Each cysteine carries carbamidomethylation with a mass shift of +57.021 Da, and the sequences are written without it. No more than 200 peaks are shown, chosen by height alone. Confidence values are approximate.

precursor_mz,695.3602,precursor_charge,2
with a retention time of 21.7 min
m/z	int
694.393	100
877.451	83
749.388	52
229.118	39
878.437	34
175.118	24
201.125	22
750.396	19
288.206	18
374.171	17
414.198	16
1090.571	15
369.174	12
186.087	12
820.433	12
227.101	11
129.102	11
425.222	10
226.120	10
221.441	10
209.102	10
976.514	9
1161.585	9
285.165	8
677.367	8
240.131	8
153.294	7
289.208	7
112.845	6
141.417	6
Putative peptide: VEANVGAPQVSYR, 0.99
PTMs: none; Molecular formula: C60H96N18O20; Matched intensity: 55%; Protein match: Elongation factor G (fusA, Q04MH7); Organism: Streptococcus pneumoniae
Assigned peaks:
| m/z | ion |
|---|---|
| 175.118 | y1 |
| 186.087 | AN internal |
| 201.125 | a2 |
| 226.120 | PQ internal |
| 229.118 | b2 |
| 414.198 | b4 |
| 425.222 | y3 |
| 749.388 | y6 |
| 750.396 | y6 isotope |
| 820.433 | y7 |
| 877.451 | y8 |
| 976.514 | y9 |
| 1090.571 | y10 |
| 1161.585 | y11 |

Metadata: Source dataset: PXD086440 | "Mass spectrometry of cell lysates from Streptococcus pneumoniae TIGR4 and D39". Species listed for the study: Streptococcus pneumoniae TIGR4 and Streptococcus pneumoniae D39. Sample conditions: strain: TIGR4; genotype: wild type; material: cell lysate; extract: size-exclusion fractions 4-5, >10 kDa, SDS-PAGE band. Proteins were cut into peptides with trypsin. Instrument | Q Exactive HF.